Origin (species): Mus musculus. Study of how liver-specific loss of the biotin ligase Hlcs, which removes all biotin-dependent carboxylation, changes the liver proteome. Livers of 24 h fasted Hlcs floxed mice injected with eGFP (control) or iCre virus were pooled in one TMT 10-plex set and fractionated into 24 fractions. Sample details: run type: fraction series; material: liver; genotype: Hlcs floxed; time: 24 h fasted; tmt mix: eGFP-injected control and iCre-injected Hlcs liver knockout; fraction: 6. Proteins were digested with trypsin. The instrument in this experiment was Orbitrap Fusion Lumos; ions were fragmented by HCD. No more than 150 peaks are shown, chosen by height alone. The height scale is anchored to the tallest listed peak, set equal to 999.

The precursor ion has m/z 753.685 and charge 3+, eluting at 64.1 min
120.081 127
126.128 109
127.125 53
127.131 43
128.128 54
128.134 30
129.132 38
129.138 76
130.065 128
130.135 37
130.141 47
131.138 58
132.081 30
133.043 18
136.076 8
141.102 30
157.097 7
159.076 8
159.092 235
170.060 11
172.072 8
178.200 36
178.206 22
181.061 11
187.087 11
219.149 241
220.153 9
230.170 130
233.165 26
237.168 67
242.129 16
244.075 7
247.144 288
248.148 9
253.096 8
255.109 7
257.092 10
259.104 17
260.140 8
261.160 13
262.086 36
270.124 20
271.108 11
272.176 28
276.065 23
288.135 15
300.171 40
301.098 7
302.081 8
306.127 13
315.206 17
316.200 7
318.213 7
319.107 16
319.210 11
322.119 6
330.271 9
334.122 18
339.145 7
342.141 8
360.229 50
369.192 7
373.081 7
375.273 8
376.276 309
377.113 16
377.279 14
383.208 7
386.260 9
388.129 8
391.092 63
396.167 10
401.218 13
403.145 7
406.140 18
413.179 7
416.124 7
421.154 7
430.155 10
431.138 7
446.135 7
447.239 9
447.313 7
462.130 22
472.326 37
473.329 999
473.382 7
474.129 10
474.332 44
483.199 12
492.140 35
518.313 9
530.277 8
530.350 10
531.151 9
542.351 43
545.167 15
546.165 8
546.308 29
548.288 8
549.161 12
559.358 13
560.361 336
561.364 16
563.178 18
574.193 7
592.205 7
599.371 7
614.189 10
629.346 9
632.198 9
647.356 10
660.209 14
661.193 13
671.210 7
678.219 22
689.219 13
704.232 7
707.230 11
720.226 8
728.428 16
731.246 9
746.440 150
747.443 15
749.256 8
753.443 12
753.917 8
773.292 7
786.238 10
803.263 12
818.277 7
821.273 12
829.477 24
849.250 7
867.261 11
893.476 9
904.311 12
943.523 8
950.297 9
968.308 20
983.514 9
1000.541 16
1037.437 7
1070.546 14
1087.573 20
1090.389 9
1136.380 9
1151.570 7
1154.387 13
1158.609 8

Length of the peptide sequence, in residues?
It contains 17 residues.

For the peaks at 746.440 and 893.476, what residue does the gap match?
The two peaks differ by 147.036; this matches methionine (M) with oxidation, residue mass 147.035.

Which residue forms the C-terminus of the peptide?
The residue is lysine (K).

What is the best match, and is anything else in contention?
VFIWTC[+57.0215]DDASGNM[+15.9949]WSPK[+229.1629] 99%

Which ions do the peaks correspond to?
473.329 (y2) | 560.361 (y3) | 376.276 (y1) | 247.144 (b2) | 219.149 (a2) | 159.092 (immonium W) | 746.440 (y4) | 230.170 (intact tag) | 120.081 (immonium F) | 126.128 (reporter) | 129.138 (reporter) | 237.168 (y2^2+) | 391.092 (int. C[+57.0215]DD) | 131.138 (reporter) | 128.128 (reporter) | 127.125 (reporter) | 360.229 (b3) | 130.141 (reporter) | 474.332 (y2 13C) | 127.131 (reporter) | 542.351 (y3-H2O) | 300.171 (int. IW) | 129.132 (reporter) | 130.135 (reporter) | 262.086 (int. TC[+57.0215]) | 492.140 (int. TC[+57.0215]DD) | 128.134 (reporter) | 546.308 (b4) | 272.176 (int. IW-CO) | 233.165 (int. FI-CO) | 829.477 (y5-CH4SO) | 276.065 (int. C[+57.0215]D) | 462.130 (int. C[+57.0215]DDA) | 1087.573 (y8-CH4SO) | 270.124 (int. WT-H2O) | 406.140 (int. SGNM[+15.9949]) | 334.122 (int. M[+15.9949]W) | 133.043 (immonium C(cam)) | 259.104 (int. SGN) | 319.107 (int. GNM[+15.9949]) | 1000.541 (y7-CH4SO) | 728.428 (y4-H2O) | 561.364 (y3 13C) | 377.113 (int. TC[+57.0215]D) | 288.135 (int. WT) | 747.443 (y4 13C) | 377.279 (y1 13C) | 306.127 (int. M[+15.9949]W-CO) | 261.160 (int. FI) | 401.218 (int. IWT) | 647.356 (b5) | 629.346 (b5-H2O) | 893.476 (y5) | 447.239 (y5^2+) | 248.148 (b2 13C) | 220.153 (a2 13C) | 518.313 (a4) | 943.523 (y6-CH4SO) | 159.076 (int. AS) | 1158.609 (y9-CH4SO) | 260.140 (int. WT-CO) | 548.288 (int. FIWT) | 172.072 (int. GN) | 1037.437 (b8) | 403.145 (int. M[+15.9949]WS-H2O) | 421.154 (int. M[+15.9949]WS) | 383.208 (int. IWT-H2O) | 244.075 (int. TC[+57.0215]-H2O) | 1151.570 (y8)

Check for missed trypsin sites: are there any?
Missed cleavages: none.

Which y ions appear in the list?
y1, y2, y3, y4, y5 and y8.

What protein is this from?
Protein SEC13 homolog (Sec13, Q9D1M0), residues 240 to 256.